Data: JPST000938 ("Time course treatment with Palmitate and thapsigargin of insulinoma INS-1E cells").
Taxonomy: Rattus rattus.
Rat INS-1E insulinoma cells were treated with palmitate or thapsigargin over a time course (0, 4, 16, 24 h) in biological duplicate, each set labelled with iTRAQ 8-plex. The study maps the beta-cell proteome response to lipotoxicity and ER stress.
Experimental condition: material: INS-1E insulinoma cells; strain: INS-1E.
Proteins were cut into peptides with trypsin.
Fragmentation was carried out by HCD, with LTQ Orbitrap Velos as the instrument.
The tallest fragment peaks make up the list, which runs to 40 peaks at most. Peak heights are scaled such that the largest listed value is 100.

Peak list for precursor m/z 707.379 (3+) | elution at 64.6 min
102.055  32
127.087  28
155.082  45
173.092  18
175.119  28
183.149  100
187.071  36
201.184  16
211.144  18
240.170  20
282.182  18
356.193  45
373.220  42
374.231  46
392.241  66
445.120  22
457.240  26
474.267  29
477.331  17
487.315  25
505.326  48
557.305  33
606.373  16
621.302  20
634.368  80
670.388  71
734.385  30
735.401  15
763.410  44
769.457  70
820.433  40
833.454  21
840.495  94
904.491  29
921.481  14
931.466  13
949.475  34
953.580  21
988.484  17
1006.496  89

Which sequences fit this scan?
[+304.2054]-SLEEGEGPIAVIM[+15.9949]TPTR (confidence 99%)

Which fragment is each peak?
175.12 y1; 373.22 y3; 474.27 y4; 621.30 y5; 734.39 y6; 833.45 y7; 904.49 y8; 392.24 b1; 505.33 b2; 634.37 b3; 763.41 b4; 820.43 b5; 949.48 b6; 1006.50 b7; 356.19 y3-NH3; 457.24 y4-NH3; 557.31 y5-CH4SO; 670.39 y6-CH4SO; 769.46 y7-CH4SO; 840.50 y8-CH4SO; 953.58 y9-CH4SO; 487.32 b2-H2O; 931.47 b6-H2O; 988.48 b7-H2O; 477.33 a2; 606.37 a3; 921.48 a6; 127.09 internal GP-CO; 155.08 internal GP; 183.15 internal PI-CO; 187.07 internal EG; 211.14 internal PI; 282.18 internal PIA; 102.06 immonium E; 735.40 y6 13C

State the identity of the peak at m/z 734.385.
m/z 734.385 corresponds to y6, i.e. the last 6 residues (IMTPTR), charge 1+.